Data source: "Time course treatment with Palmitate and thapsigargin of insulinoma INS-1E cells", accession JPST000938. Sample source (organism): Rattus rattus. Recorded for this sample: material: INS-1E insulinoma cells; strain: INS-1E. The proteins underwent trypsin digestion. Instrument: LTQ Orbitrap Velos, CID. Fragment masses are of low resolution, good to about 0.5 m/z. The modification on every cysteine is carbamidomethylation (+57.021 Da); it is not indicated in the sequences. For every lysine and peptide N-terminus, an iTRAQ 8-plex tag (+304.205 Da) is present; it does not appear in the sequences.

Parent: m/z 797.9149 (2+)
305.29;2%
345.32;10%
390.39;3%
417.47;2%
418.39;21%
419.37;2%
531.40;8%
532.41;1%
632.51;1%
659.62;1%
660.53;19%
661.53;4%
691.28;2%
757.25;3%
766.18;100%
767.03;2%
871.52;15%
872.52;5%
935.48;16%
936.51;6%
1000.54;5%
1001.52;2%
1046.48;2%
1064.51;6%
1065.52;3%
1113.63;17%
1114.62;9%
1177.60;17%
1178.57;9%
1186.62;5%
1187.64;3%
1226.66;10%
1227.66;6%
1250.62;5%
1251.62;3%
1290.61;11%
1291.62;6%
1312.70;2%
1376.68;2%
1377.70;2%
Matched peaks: 345.32 is y3; 935.48 is y8; 1064.51 is y9; 1177.60 is y10; 418.39 is b1; 531.40 is b2; 660.53 is b3; 1250.62 is b8; 1046.48 is y9-18; 390.39 is a1; 632.51 is a3; 419.37 is b1 iso1; 532.41 is b2 iso1; 661.53 is b3 iso1; 936.51 is y8 iso1; 1065.52 is y9 iso1; 1178.57 is y10 iso1; 1251.62 is b8 iso1
Sequence: IIEPM(ox)ACDGLR
Estimated probability: 0.99
Runners-up: n/a
Formula: C60[13C]7H115N18[15N]O21S2
Precursor mass error: -0.6 ppm
Explained intensity: 39%
Bonds covered: 4 of 10
Order taken from the database: P4-D8, G9-R11